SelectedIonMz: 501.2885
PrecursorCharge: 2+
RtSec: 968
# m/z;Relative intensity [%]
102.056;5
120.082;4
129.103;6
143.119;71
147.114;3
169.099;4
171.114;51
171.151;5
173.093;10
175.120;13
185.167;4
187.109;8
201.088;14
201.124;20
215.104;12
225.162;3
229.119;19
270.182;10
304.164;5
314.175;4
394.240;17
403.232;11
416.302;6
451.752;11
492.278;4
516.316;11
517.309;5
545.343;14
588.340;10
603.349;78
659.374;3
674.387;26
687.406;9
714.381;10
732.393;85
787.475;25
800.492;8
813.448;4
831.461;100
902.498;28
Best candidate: AVVESIVER
Est. probability: 98%
Modified residues: none
Formula: C43H76N12O15
Calculated monoisotopic mass: 1000.5553 Da
Mass error: +7.1 ppm
Intensity explained: 67%
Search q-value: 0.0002
Taxon: Acididesulfobacillus acetoxydans
Neutral mass: 1000.562 Da
Stretches of unproven order: A1-V2
Marked peaks: [(102.056, "imm(E)"), (143.119, "a2"), (171.114, "b2"), (175.120, "y1"), (201.124, "SI internal"), (229.119, "VE internal"), (270.182, "b3"), (304.164, "y2"), (403.232, "y3"), (492.278, "precursor-H2O++"), (516.316, "y4"), (603.349, "y5"), (714.381, "y6-H2O"), (732.393, "y6"), (813.448, "y7-H2O"), (831.461, "y7")]
Likely co-fragmented peptide: AELVAAVAEK, charge 2, m/z 500.79; its peaks: y1 147.114, b2 201.088, b3 314.175, y6 588.340, y7 687.406, y8 800.492

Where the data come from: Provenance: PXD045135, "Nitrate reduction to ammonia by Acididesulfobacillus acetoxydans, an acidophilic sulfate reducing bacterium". The sample was taken from Acididesulfobacillus acetoxydans. Sample details: strain: DSM 29876; material: cells; medium: anoxic basal medium with glycerol and yeast extract; time: mid-exponential phase; treatment: nitrate as electron acceptor (20 mM nitrate). Peptides were produced with trypsin as the protease. Which instrument and fragmentation? Orbitrap Exploris 480 and HCD.